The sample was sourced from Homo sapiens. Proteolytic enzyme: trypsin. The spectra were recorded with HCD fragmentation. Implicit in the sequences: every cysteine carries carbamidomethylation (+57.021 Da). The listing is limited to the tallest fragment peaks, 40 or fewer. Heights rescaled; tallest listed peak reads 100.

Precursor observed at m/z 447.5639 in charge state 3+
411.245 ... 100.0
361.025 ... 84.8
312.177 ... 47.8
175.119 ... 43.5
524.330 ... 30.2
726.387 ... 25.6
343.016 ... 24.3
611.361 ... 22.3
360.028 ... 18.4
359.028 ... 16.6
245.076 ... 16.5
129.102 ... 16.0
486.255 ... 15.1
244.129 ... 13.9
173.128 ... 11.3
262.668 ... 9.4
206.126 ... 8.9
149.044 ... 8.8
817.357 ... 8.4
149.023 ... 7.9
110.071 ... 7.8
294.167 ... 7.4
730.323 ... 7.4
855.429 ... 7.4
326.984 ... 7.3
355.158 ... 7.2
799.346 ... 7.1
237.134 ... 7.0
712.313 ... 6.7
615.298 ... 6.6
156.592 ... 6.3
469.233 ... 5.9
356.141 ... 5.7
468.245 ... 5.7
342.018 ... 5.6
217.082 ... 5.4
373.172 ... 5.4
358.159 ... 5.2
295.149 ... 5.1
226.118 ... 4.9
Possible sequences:
1. KDEIEN[Deamidated]SIVHR (prob. 0.99)
Modifications: deamidation on N6; Calculated mass: 1339.6732 Da; Explained intensity: 69%; Source protein: U3 small nucleolar RNA-associated protein 6 homolog (UTP6, Q9NYH9); Observed mass: 1339.670 Da; Residues whose order the peaks leave open: K1-D2
Identified fragments: imm(H) = 110.071, y2 2+ = 156.592, y1 = 175.119, y3 2+ = 206.126, int(DE-CO) = 217.082, b2-H2O = 226.118, int(VH) = 237.134, b2 = 244.129, int(DE) = 245.076, y4 2+ = 262.668, y2-H2O = 294.167, y2-NH3 = 295.149, y2 = 312.177, b3-H2O = 355.158, b3-NH3 = 356.141, int(DEI) = 358.159, b3 = 373.172, y3 = 411.245, b4-H2O = 468.245, b4-NH3 = 469.233, b4 = 486.255, y4 = 524.330, y5 = 611.361, b5 = 615.298, b6-H2O = 712.313, y6 = 726.387, b6 = 730.323, b7-H2O = 799.346, b7 = 817.357, y7 = 855.429